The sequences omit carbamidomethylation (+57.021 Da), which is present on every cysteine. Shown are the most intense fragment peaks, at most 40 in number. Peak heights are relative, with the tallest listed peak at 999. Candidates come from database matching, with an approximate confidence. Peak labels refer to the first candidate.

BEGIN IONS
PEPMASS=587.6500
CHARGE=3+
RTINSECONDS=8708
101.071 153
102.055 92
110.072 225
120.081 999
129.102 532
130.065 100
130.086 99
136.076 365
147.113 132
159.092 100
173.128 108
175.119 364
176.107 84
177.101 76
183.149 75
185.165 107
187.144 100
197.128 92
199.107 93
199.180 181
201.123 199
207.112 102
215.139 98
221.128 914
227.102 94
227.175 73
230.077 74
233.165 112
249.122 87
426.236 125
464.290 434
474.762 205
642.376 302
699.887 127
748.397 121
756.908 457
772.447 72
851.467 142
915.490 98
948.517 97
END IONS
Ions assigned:
- y1, 175.119
- y7 2+, 464.290
- y10 2+, 642.376
- y11 2+, 699.887
- y12 2+, 756.908
- b2, 249.122
- y12-NH3 2+, 748.397
- a2, 221.128
- IL-CO internal, 199.180
- IL internal, 227.175
- ND internal, 230.077
- Imm-Q, 101.071
- Imm-E, 102.055
- Imm-F, 120.081
Suggested sequence: TFNDLQDLREQILR
Confidence: 90%
Lower-ranked matches: n/a
Formula: C76H125N23O25
Matched intensity: 55%
Bond coverage: 5 of 13

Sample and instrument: Biological source: Homo sapiens. MS2 fragmentation method: HCD.